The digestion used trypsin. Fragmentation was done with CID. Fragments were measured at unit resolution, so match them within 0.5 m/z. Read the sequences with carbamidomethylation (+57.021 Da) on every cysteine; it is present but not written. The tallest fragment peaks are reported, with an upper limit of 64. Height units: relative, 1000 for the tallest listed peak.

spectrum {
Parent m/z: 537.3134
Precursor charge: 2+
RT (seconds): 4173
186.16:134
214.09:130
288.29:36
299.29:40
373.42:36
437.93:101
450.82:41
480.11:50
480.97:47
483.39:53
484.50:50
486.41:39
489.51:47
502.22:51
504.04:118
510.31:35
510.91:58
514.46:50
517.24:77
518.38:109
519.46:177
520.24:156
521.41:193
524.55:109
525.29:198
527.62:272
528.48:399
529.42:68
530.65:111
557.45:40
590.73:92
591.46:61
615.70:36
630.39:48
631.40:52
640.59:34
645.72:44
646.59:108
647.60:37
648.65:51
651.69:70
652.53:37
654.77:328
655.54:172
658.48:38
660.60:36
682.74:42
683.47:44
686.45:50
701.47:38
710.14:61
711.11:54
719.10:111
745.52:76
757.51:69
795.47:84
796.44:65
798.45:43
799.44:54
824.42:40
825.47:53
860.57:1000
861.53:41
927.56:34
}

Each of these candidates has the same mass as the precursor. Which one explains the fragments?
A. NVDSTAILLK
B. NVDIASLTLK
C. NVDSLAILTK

NVDSTAILLK, listed as A.

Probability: 99%
Assignments: 186.16 -> a2 | 214.09 -> b2 | 486.41 -> y4 | 517.24 -> b5 | 528.48 -> prec-18^2+ | 557.45 -> y5 | 658.48 -> y6 | 683.47 -> b7-18 | 701.47 -> b7 | 745.52 -> y7 | 860.57 -> y8 | 861.53 -> y8 M+1 | 927.56 -> b9